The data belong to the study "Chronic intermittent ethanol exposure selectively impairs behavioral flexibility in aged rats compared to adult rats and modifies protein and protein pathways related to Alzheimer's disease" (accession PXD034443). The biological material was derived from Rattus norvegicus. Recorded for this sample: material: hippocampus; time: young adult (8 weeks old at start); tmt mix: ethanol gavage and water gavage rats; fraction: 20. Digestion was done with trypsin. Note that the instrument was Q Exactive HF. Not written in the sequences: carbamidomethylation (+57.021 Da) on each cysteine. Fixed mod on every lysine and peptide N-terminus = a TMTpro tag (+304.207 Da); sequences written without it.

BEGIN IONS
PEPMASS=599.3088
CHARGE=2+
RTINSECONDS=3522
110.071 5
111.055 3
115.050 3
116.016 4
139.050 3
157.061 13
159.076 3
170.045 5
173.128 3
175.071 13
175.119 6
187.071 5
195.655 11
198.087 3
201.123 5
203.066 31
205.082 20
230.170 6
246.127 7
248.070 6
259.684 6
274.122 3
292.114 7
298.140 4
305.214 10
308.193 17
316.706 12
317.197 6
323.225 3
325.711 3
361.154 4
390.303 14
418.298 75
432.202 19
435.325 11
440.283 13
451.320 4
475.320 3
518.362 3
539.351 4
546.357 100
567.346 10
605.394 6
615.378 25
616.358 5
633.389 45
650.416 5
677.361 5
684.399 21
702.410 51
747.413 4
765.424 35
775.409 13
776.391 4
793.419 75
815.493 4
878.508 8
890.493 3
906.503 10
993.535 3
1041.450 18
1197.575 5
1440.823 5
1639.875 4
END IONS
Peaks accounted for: y(2) +DA 205.082; y(3) +S 292.114; b(1) +I 418.298; b(2) +Q 546.357; b(3) +S 633.389; b(4) +C 793.419; b(5) +L 906.503; b(6) +S 993.535; y(2)-H2O 187.071; b(3)-H2O 615.378; b(3)-NH3 616.358; b(4)-H2O 775.409; b(4)-NH3 776.391; a(1) 390.303; a(2) 518.362; a(3) 605.394; a(4) 765.424; a(5) 878.508; internal LS-CO 173.128; internal SD-CO 175.071; internal LS 201.123; internal SD 203.066; internal CL-CO 246.127; internal SC 248.070; internal CL 274.122; internal SCL 361.154; tag ion 305.214
Best hit: IQSCLSDA (0.70); alternatively IQSCISDA (0.30)
I/L variants: identical fragment masses.
Observed mass: 1196.603 Da